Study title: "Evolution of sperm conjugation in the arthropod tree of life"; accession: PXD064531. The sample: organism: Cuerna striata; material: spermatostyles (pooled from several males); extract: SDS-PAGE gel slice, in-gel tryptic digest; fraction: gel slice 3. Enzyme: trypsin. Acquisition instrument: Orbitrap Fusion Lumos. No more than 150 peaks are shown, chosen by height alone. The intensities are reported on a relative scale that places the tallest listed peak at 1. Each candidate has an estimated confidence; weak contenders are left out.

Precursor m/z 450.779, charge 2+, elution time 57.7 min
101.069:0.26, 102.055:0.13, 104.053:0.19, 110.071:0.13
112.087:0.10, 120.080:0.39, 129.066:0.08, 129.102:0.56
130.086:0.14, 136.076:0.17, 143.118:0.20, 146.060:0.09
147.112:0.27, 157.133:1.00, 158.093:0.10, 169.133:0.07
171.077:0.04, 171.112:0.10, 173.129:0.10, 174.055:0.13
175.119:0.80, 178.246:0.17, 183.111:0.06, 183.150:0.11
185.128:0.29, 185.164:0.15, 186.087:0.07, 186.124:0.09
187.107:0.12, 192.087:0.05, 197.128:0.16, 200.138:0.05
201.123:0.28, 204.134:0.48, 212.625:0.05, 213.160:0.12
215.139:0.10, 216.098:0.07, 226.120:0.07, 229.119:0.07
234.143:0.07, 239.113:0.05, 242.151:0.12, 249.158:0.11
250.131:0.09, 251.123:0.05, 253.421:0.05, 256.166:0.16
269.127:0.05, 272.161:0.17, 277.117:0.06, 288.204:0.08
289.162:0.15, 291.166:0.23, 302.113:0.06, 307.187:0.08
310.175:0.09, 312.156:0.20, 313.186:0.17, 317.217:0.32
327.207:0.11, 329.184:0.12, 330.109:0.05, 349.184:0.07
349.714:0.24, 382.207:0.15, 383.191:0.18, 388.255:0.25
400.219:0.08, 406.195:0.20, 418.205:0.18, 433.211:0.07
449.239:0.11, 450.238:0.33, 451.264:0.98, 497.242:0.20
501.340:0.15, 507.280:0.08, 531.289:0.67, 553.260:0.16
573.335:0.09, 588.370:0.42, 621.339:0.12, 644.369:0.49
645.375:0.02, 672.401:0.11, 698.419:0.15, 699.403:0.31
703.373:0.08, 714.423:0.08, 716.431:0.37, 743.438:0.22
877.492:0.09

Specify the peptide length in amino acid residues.
Its length is 9 residues.

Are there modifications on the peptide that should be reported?
No, none.

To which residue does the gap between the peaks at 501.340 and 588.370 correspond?
They sit 87.030 apart, and that matches serine (S) (residue mass 87.032).

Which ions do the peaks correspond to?
147.112	y1
204.134	y2
317.217	y3
388.255	y4
501.340	y5
588.370	y6
716.431	y7
185.128	b2
313.186	b3
400.219	b4
129.102	y1-18
130.086	y1-17
186.124	y2-18
187.107	y2-17
698.419	y7-18
699.403	y7-17
349.714	y7-18^2
382.207	b4-18
383.191	b4-17
157.133	a2
242.151	int ALG
272.161	int SLA
329.184	int LQS
101.069	imm Q

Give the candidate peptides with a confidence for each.
ALQSLALGK, almost certain, 99%

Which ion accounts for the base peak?
The identity of the m/z 157.133 peak is a2: the first 2 residues (AL), charge 1+, minus CO.

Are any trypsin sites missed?
No site was missed.

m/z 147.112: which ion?
The identity of the m/z 147.112 peak is y1: the last residue (K), charge 1+.

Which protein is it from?
Cullin family profile domain-containing protein (g.27910, A0A1B6F6C6, Cuerna arida), residues 56 to 64.